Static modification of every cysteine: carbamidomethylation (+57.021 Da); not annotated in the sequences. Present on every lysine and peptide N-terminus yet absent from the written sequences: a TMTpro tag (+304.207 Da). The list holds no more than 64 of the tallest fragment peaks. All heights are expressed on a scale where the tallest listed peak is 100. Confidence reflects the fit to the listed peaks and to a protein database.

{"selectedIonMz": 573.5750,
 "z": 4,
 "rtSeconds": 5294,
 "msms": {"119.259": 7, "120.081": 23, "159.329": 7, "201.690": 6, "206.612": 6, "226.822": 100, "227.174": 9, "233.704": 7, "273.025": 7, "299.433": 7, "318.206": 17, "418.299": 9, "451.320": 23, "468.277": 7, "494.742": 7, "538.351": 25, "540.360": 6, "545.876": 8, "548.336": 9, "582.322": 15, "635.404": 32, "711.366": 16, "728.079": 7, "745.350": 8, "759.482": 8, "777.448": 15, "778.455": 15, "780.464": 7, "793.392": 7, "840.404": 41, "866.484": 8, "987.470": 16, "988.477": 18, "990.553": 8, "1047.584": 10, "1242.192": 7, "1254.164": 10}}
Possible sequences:
1. YGGEEFVLLLSGSPSK	99%
Mods: only the fixed ones
Formula: C93[13C]14H169N19[15N]4O31
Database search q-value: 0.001
Taxon: Bdellovibrio bacteriovorus
Neutral mass: 2290.271 Da
Order not shown by the fragments: V7-L10, S11-S13
Peak assignments: 120.081 = F immonium, 227.174 = internal LL, 318.206 = y3^2+, 451.320 = y1, 468.277 = b1, 538.351 = y2, 582.322 = b3, 635.404 = y3, 711.366 = b4, 840.404 = b5, 866.484 = y6, 987.470 = b6, 988.477 = b6 13C

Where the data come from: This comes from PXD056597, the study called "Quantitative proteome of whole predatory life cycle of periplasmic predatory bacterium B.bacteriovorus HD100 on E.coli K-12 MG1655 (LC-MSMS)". Organism: Bdellovibrio bacteriovorus HD100. The sample: strain: HD100 and K-12 MG1655; material: cell pellet; genotype: wild type; medium: Ca/HEPES buffer. Protease used: trypsin. Acquired on Orbitrap Fusion Lumos.